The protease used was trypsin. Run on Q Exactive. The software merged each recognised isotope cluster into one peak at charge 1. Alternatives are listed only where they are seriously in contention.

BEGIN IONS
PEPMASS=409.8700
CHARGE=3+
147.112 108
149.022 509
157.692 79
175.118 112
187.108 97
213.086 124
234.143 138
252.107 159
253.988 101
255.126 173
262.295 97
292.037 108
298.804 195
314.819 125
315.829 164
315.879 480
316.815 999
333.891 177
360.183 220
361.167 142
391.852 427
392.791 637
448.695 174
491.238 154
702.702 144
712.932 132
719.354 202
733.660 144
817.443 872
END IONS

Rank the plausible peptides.
HNKEPDSSVSK - 99%

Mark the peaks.
y1 147.112 | y2 234.143 | b2 252.107 | b4^2 255.126 | y7^2 360.183 | b6^2 361.167 | b4-H2O 491.238 | y7 719.354

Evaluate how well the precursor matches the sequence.
m/z (calc) = 409.8703; error = -0.8 ppm.